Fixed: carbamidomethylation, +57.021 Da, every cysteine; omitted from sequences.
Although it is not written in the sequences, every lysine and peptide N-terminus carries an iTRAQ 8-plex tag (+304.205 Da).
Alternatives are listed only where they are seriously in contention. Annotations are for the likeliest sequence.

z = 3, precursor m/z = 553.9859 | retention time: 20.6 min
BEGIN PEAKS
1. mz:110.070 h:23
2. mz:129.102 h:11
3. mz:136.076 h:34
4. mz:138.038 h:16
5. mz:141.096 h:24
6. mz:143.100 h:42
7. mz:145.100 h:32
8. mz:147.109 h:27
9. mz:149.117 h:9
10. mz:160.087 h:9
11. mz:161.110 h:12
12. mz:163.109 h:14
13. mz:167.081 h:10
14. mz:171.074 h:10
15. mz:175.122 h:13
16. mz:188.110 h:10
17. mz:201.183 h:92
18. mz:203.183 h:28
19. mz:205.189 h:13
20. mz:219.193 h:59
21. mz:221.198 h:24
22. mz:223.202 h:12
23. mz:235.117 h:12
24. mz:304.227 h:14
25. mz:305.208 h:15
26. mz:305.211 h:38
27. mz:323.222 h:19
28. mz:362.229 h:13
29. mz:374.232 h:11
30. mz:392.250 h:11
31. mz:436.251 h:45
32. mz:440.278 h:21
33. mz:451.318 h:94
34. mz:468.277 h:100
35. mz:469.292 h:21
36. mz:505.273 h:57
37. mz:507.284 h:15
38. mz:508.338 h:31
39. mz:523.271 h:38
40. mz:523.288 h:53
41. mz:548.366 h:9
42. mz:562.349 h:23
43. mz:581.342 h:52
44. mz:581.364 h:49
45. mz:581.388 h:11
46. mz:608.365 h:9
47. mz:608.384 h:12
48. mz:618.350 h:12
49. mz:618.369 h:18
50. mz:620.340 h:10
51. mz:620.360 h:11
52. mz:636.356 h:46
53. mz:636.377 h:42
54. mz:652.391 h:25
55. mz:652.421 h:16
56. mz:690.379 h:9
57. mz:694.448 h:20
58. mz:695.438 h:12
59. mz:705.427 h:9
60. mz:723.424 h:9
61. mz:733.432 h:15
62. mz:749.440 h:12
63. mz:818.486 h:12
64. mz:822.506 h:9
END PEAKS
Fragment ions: 451.318 y1 +K, 508.338 y2 +G, 652.391 y4 +GS, 723.424 y5 +A, 436.251 b1 +M, 523.288 b2 +S, 636.377 b3 +I, 749.440 b4 +L, 705.427 y5-H2O, 505.273 b2-H2O, 618.350 b3-H2O, 818.486 b5-H2O, 608.365 a3, 305.211 whole tag
Best match: MSILSTAGSGK [almost certain]
Chemical formula: C57[13C]14H126N18[15N]2O22S; Matched intensity: 28%; Backbone bonds with an ion: 8 of 10; Measured neutral mass: 1658.936 Da; Order not fixed by the main ion series: S5-T6, G8-S9

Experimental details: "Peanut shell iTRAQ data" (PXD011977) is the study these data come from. Taxon: Arachis hypogaea. Sample conditions: run type: fraction series; material: shell; extract: high-pH reversed-phase peptide fraction; itraq channels: mixed treatment conditions. The proteins were cleaved with trypsin. Spectra were acquired on TripleTOF 5600.